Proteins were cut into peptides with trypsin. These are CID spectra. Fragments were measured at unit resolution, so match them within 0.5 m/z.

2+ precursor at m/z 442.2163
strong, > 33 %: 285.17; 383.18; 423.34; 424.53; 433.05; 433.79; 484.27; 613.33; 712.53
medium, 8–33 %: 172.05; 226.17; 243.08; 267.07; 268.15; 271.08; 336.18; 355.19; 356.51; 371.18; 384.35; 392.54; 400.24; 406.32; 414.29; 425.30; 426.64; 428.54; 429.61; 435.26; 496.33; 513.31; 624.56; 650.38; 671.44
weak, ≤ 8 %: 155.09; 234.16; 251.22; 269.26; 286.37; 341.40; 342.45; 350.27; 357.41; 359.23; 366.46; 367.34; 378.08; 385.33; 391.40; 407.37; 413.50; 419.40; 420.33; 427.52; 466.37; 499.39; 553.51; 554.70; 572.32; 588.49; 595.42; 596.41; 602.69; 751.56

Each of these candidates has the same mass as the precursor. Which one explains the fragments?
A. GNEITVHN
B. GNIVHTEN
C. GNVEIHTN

Result: C, GNVEIHTN. Matching the b and y ions to the spectrum gives 6 for A, 7 for B and 14 for C.

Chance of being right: 99%
Interpreted peaks: b2-NH3+ (155.09), b2+ (172.05), y2+ (234.16), a3+ (243.08), b3+ (271.08), y3+ (371.18), b4-NH3+ (383.18), b4+ (400.24), p-H2O++ (433.05), y4-H2O+ (466.37), y4+ (484.27), b5-NH3+ (496.33), b5+ (513.31), y5+ (613.33), b6+ (650.38), y6+ (712.53)